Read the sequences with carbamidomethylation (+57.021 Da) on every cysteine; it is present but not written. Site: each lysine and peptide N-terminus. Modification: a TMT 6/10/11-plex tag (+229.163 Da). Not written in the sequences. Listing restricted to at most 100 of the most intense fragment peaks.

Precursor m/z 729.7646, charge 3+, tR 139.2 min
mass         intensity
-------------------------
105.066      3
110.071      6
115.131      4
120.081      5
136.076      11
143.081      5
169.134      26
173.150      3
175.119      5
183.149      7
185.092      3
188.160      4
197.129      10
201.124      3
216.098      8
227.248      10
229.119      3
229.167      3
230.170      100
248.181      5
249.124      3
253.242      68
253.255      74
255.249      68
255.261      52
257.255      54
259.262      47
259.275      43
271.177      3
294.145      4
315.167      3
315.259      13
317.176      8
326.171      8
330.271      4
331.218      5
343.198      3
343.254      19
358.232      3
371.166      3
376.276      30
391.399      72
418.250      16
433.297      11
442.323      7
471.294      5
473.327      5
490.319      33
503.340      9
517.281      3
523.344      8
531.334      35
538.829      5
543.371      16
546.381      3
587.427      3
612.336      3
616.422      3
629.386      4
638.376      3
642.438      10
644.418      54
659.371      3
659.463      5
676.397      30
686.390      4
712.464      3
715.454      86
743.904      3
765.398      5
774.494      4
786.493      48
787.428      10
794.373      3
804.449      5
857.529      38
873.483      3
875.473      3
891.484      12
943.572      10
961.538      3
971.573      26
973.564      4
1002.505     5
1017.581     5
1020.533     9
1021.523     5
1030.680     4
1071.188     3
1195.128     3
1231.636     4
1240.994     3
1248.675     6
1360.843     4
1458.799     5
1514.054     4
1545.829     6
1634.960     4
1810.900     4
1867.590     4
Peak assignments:
y(1)	376.276
y(2)	523.344
y(3)	638.376
y(8)	1248.675
y(13)^2+	873.483
b(1)	343.254
b(2)	442.323
b(3)	543.371
b(4)	642.438
y(6)-H2O	1020.533
y(6)-NH3	1021.523
a(1)	315.259
Imm-F	120.081
tag ion	230.170
Proposed peptide: LVTVSPIPIDREDFK
Reliability: 90%
PTMs: only the fixed ones
Chemical formula: C95[13C]8H169N21[15N]2O28
Share of listed intensity explained: 16%
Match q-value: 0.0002
Precursor neutral mass: 2186.272 Da

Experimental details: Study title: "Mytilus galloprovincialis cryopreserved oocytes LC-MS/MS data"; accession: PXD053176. Derived from Mytilus galloprovincialis. Sample details: material: oocytes; multiplexed conditions: seawater control, DMSO 1.5 M, ethylene glycol 1.5 M, each cryoprotectant with flash freezing or monitored slow freezing; fraction: 6. Digest: trypsin. Mass spectrometer used: LTQ Orbitrap Elite.